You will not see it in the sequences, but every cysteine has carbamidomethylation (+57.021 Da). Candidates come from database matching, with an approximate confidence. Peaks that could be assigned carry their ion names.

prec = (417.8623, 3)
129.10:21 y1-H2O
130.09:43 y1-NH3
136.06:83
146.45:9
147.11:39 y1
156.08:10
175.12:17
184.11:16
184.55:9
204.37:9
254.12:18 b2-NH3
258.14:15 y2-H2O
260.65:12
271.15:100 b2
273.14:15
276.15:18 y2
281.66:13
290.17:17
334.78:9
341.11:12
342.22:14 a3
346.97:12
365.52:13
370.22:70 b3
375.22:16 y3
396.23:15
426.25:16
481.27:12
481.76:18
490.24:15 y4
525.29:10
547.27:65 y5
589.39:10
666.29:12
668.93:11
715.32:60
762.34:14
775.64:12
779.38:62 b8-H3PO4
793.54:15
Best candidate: NRVPS[Phospho]AGDVEK
Confidence: 99%
Could also be: none
Theoretical neutral mass: 1250.5656 Da; Error: -0.4 ppm; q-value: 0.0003; Species: Homo sapiens; Order taken from the database: N1-R2, P4-A6

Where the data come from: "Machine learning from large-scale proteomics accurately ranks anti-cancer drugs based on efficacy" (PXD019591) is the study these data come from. The sample derives from Homo sapiens. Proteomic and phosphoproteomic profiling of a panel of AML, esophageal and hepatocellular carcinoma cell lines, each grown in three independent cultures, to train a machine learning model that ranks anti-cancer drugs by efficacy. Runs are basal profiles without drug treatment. Sample details: material: cancer cell line. Enzymatic digestion was performed using trypsin. The mass spectrometer was Q Exactive Plus.